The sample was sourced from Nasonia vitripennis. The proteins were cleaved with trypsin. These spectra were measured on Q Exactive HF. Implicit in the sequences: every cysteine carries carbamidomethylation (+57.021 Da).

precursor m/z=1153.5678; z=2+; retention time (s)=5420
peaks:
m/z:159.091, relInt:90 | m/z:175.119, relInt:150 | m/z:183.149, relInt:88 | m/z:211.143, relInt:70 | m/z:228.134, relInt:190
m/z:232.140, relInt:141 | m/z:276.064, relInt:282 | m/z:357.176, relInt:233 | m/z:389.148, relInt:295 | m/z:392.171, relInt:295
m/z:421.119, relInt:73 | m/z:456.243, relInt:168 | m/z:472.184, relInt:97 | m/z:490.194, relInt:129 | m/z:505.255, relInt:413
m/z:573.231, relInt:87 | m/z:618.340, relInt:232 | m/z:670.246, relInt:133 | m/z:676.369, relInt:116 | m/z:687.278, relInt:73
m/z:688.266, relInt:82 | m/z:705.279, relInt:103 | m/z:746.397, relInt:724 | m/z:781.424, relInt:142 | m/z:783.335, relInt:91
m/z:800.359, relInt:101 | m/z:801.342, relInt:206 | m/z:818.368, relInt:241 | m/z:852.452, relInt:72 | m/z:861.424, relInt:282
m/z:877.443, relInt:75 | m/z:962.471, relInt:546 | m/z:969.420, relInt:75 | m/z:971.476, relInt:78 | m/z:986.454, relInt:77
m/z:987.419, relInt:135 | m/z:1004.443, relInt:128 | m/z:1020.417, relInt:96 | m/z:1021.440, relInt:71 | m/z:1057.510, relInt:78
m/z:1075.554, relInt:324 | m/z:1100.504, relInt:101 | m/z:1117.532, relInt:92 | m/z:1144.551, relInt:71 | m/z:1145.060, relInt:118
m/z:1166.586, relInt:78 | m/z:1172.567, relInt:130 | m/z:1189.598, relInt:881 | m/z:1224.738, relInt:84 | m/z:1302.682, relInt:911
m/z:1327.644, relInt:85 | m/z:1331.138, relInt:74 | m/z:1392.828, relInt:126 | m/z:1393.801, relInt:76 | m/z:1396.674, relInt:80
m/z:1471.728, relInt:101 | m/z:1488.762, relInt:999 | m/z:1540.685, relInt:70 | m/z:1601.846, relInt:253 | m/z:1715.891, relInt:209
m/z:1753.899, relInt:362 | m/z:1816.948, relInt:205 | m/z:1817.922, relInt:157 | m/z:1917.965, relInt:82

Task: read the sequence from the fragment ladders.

Taking the precursor at m/z 1153.5678 with its charge of 2+, we get a neutral mass of 2305.121 Da.

Start at 19.018 (water plus a proton) and follow the y series from the C-terminus:
y1 175.119: +156.101 = R
y2 232.140: +57.021 = G
y3 392.171: +160.031 = C(+57.02)
y4 505.255: +113.084 = L/I
y5 618.340: +113.085 = L/I
y? 746.397: +128.057 = tentatively Q, or A + G, order unknown
y? 861.424: +115.027 = D
y? 962.471: +101.047 = T
y? 1075.554: +113.083 = L/I
y? 1189.598: +114.044 = N
y? 1302.682: +113.084 = L/I
y? 1488.762: +186.080 = W
y? 1601.846: +113.084 = L/I
y? 1715.891: +114.045 = N
y? 1816.948: +101.057 = T
MH+ minus the last y ion: 489.18 = a gap, left open

b ions read from the N-terminal end; the starting point is a proton (1.007):
b2 276.064: +275.057 = tentatively C(+57.02) + D, order unknown
b3 389.148: +113.084 = L/I
b4 490.194: +101.046 = T
b6 705.279: +215.085 = tentatively N + T, or Q + S, order unknown
b7 818.368: +113.089 = L/I
b8 1004.443: +186.075 = W
b9 1117.532: +113.089 = L/I

That gives [gap 275.057]LTTNLWLNLTD[gap 128.057]LLCGR; these steps do not settle the rest. Mass does not tell L from I, so L stands for either.

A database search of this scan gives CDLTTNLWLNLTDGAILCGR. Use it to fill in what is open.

C[+57.0215]D accounts for the 275.057 gap (calc. 275.058).
GA accounts for the 128.057 gap (calc. 128.059).
The peptide's calculated mass is 2305.119 Da.

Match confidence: 0.99
Interpreted peaks:
159.091  W immonium
175.119  y1
228.134  int NL
232.140  y2
276.064  b2
357.176  int DGAI
389.148  b3
392.171  y3
472.184  b4-H2O
490.194  b4
505.255  y4
573.231  b5-H2O
618.340  y5
687.278  b6-H2O
688.266  b6-NH3
705.279  b6
746.397  y7
800.359  b7-H2O
801.342  b7-NH3
818.368  b7
861.424  y8
962.471  y9
987.419  b8-NH3
1004.443  b8
1075.554  y10
1100.504  b9-NH3
1117.532  b9
1144.551  parent-H2O^2
1145.060  parent-NH3^2
1172.567  y11-NH3
1189.598  y11
1302.682  y12
1327.644  b11-NH3
1471.728  y13-NH3
1488.762  y13
1601.846  y14
1715.891  y15
1816.948  y16
1917.965  y17